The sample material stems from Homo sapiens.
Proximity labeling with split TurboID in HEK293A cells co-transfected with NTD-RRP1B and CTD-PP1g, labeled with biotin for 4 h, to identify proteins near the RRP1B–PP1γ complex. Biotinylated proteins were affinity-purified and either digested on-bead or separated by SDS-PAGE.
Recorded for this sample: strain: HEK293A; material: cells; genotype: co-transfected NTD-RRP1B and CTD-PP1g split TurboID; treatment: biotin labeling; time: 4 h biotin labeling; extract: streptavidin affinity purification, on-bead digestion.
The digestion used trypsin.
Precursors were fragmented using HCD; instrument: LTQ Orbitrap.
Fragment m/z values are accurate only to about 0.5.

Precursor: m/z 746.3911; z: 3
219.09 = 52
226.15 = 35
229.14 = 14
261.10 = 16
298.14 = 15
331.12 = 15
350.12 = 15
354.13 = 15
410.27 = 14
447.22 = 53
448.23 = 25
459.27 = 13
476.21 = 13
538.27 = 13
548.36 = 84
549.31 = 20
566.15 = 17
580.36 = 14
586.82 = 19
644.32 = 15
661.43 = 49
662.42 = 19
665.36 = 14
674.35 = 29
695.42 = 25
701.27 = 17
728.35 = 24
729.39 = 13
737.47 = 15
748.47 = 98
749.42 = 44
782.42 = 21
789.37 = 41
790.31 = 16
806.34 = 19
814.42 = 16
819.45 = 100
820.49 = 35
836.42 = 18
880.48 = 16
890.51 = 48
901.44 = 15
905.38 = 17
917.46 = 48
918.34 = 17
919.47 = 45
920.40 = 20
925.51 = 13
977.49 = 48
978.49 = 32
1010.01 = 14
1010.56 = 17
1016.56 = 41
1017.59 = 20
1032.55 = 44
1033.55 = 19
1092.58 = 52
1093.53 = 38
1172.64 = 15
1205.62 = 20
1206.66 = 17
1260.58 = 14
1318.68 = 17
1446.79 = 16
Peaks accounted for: [(219.09, "b2"), (350.12, "b3"), (410.27, "y8(2+)"), (447.22, "y4"), (548.36, "y5"), (549.31, "y5 iso1"), (566.15, "b5"), (644.32, "y6-17"), (661.43, "y6"), (662.42, "y6 iso1"), (665.36, "b12-18(2+)"), (674.35, "b12(2+)"), (748.47, "y7"), (749.42, "y7 iso1"), (789.37, "b15(2+)"), (819.45, "y8"), (820.49, "y8 iso1"), (836.42, "y16(2+) or b16-18(2+)"), (880.48, "y17(2+)"), (890.51, "y9"), (901.44, "b8-18"), (919.47, "b8"), (920.40, "b8 iso1"), (977.49, "y10"), (978.49, "y10 iso1"), (1010.01, "y19(2+)"), (1032.55, "b9"), (1033.55, "b9 iso1"), (1092.58, "y11"), (1093.53, "y11 iso1"), (1205.62, "y12"), (1206.66, "y12 iso1"), (1260.58, "b11"), (1318.68, "y13"), (1446.79, "y14")]
Hits:
1) AFMESPKQILDSAASLTGSKR | 99%
PTMs: none
Calculated mass: 2236.1522 Da
Share of listed intensity explained: 68%
Bonds covered: 15 of 20
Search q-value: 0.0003
Neutral mass: 2236.151 Da